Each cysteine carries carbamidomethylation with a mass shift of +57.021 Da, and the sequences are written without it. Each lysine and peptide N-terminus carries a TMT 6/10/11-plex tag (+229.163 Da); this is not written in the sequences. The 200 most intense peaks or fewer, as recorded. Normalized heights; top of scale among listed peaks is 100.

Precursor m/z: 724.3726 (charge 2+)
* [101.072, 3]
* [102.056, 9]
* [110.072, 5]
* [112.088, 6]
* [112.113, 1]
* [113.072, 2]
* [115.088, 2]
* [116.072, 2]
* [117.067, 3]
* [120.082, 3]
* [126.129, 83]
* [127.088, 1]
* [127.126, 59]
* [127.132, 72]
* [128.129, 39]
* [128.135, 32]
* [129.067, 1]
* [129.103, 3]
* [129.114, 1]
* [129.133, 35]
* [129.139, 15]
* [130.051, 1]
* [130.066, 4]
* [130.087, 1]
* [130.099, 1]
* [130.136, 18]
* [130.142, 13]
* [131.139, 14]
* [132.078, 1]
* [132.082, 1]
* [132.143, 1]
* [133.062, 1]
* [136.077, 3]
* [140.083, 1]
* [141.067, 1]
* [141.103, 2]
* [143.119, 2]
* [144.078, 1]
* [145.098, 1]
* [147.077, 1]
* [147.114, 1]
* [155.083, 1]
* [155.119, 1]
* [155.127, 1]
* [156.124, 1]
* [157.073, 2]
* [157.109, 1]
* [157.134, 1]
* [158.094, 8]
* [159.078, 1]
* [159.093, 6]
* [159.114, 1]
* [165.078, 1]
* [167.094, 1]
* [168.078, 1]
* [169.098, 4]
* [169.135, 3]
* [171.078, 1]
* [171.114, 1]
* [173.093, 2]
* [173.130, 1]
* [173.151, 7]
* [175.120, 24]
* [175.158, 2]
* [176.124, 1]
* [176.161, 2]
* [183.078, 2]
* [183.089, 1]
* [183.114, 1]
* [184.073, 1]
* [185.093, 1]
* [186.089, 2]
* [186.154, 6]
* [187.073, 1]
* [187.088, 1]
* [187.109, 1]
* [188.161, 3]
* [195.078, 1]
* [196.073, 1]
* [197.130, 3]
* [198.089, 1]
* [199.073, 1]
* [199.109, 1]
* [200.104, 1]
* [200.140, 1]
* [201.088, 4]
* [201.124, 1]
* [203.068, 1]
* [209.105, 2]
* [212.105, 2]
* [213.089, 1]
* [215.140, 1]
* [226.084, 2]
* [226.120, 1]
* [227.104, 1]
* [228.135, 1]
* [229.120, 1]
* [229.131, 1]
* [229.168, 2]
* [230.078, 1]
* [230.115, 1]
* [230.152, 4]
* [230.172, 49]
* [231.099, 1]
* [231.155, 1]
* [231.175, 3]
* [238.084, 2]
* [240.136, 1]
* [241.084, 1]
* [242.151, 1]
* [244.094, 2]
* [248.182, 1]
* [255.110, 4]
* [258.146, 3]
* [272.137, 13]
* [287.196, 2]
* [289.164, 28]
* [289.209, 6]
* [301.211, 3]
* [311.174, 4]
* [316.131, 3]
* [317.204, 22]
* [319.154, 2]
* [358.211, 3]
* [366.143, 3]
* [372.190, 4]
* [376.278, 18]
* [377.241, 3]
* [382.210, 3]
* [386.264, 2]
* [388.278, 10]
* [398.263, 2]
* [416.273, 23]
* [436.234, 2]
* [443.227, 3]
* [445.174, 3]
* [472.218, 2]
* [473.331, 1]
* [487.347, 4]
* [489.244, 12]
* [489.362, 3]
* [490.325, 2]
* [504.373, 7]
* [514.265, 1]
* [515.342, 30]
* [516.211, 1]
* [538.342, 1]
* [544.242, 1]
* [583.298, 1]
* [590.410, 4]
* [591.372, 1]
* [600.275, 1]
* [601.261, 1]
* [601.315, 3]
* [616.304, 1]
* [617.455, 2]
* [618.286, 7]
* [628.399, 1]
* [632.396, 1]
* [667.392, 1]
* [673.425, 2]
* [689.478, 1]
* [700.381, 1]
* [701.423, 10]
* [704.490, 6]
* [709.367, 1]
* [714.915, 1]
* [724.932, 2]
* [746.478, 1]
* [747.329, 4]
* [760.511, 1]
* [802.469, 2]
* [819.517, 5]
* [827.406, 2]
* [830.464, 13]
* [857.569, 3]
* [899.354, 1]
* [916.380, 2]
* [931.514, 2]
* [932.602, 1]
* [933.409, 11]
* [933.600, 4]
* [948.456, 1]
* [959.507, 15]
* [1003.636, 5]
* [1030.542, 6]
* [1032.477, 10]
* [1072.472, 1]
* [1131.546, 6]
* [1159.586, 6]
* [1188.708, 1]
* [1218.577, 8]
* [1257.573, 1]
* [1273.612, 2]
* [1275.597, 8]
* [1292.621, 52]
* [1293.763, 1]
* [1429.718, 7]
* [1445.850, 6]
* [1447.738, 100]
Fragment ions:
102.06	E immonium
112.09	R-NH3 immonium
126.13	tag reporter
127.13	tag reporter
127.13	tag reporter
128.13	tag reporter
128.14	tag reporter
129.11	R immonium
129.13	tag reporter
129.14	tag reporter
130.14	tag reporter
130.14	tag reporter
131.14	tag reporter
132.14	tag reporter+i
157.11	y1-H2O
158.09	y1-NH3
159.09	W immonium
175.12	y1
176.12	y1+i
230.17	intact tag
231.18	intact tag+i
272.14	y2-NH3
289.16	y2
289.21	a1
317.20	b1
388.28	a2
398.26	b2-H2O
416.27	b2
445.17	internal-WEE
472.22	y4-NH3
487.35	a3
489.24	y4
514.27	internal-VVWE
515.34	b3
516.21	internal-WEEA
544.24	internal-VWEE
600.28	y5-H2O
601.26	y5-NH3
618.29	y5
673.43	a4
701.42	b4
747.33	y6
802.47	a5
830.46	b5
916.38	y7-NH3
931.51	a6
933.41	y7
959.51	b6
1030.54	b7
1032.48	y8
1131.55	y9
1159.59	b8
1447.74	p
Candidate peptides:
1. SVVWEEAENR, 99%
Molecular formula: C60[13C]4H99N16[15N]O21
Theoretical neutral mass: 1446.7306 Da
Matched intensity: 70%
Backbone bonds with an ion: 9 of 9
From protein: Ornithine carbamoyltransferase (argF, Q0K783)
Position in protein: 282-291
Taxon: Cupriavidus necator
Precursor neutral mass: 1446.731 Da
Order not shown by the fragments: none

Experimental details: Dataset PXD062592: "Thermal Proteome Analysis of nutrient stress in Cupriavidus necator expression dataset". Biological source: Cupriavidus necator H16. Experimental condition: strain: H16; material: cells. Proteolysis: trypsin. The data come from Q Exactive. These are deconvoluted peaks, so an ion of higher charge, the precursor included, can appear at its 1+ m/z.